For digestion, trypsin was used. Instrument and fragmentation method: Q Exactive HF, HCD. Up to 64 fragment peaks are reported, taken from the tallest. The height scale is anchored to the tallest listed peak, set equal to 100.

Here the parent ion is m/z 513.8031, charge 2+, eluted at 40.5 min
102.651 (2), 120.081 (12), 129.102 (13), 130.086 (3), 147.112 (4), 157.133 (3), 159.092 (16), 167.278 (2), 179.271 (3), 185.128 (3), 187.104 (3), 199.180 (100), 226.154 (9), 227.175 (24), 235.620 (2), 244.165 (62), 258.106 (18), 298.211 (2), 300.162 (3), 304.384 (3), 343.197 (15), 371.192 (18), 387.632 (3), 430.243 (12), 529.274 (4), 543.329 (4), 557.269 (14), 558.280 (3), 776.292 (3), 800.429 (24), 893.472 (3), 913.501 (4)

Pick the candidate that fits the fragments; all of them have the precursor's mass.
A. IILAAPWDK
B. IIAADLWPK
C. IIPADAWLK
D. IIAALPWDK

B, i.e. IIAADLWPK.

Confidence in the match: confident
Fragment ions:
147.112,y_1
244.165,y_2
430.243,y_3
543.329,y_4
800.429,y_7
227.175,b_2
298.211,b_3
129.102,y_1-18
130.086,y_1-17
226.154,y_2-18
199.180,a_2
157.133,int. IA-28
185.128,int. IA
258.106,int. AAD
371.192,int. IAAD
159.092,imm W